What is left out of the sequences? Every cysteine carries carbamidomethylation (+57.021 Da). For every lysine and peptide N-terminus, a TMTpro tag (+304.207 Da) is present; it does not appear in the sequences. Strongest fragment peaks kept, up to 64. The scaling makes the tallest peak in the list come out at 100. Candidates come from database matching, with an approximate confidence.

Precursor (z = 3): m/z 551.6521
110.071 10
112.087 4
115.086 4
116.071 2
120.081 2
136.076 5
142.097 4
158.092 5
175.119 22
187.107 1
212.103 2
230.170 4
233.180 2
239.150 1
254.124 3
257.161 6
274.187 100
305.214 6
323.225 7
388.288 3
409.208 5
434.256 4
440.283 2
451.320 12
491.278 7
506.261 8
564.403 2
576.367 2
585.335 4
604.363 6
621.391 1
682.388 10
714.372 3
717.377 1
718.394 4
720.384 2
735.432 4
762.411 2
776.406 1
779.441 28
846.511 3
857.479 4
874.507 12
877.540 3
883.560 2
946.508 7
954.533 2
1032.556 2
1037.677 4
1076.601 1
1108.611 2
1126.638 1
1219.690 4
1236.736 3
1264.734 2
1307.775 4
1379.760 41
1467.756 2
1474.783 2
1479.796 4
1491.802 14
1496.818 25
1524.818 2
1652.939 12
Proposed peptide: EGINRPPPVDVR
ID confidence: firm, 99%
Runners-up: n/a
Matched intensity: 66% | Bond coverage: 9 of 11 | Precursor neutral mass: 1651.934 Da | Order taken from the database: N4-R5, P8-V9
Explained peaks:
274.187,y2
1379.760,b10
779.441,y7
175.119,y1
1652.939,p
874.507,b5
682.388,y6
506.261,internal-PPPVD
491.278,b2
257.161,y2-17
305.214,intact tag
604.363,b3
158.092,y1-17
409.208,internal-PPVD
434.256,b1
585.335,y5
857.479,b5-17
112.087,immonium R-17
1219.690,y11
846.511,a5
1236.736,a9
576.367,a3
1032.556,y9-17
762.411,y7-17
1264.734,b9
954.533,b6-17

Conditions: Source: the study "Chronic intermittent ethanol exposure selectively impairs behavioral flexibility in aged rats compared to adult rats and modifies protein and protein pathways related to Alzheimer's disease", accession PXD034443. Taxonomy: Rattus norvegicus. The sample: material: hippocampus; time: young adult (8 weeks old at start); tmt mix: ethanol gavage and water gavage rats; fraction: 18. Protease: trypsin. Data were collected on Q Exactive HF.